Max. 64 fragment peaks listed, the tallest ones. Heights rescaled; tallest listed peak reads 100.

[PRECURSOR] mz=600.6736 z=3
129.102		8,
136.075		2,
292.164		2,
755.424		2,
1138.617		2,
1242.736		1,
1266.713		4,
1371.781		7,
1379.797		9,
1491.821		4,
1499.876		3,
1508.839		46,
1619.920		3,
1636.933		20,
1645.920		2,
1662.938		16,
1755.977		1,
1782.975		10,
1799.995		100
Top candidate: YKELKHERLRKYH, probability 90%
Monoisotopic mass: 1798.9955 Da; Matched intensity: 80%; Bonds covered: 5 of 12; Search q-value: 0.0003; Measured neutral mass: 1798.999 Da; Order not fixed by the main ion series: H6-H13
Assigned peaks: y8 at 1138.617 | y9 at 1266.713 | y10 at 1379.797 | y11 at 1508.839 | y12 at 1636.933 | b2 at 292.164 | y11-NH3 at 1491.821 | y12-NH3 at 1619.920 | precursor at 1799.995 | imm. Y at 136.075

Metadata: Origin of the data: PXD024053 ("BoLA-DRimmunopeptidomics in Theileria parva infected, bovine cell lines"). The sample under study is from Bos taurus. No protease step here; the peptides were measured undigested.